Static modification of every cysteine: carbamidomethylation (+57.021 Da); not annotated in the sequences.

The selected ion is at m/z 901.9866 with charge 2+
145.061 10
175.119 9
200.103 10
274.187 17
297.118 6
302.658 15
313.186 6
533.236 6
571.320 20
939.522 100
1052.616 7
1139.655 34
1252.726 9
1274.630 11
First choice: SGSTFALSLPTGLPAEVR, strong
PTMs: none
Formula: C80H131N21O26
Monoisotopic mass: 1801.9574 Da
Precursor mass error: +0.7 ppm
Observed mass: 1801.959 Da
Fragment ions:
145.061 10 b2
175.119 9 y1
200.103 10 ?
274.187 17 y2
297.118 6 ?
302.658 15 ?
313.186 6 ?
533.236 6 b6-H2O
571.320 20 y5
939.522 100 y9
1052.616 7 y10
1139.655 34 y11
1252.726 9 y12
1274.630 11 ?

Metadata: Origin (species): Microbacterium sp. LEw-1055. Sample conditions: strain: Viu22. Cleaved with trypsin. The measurements were made on Q Exactive HF.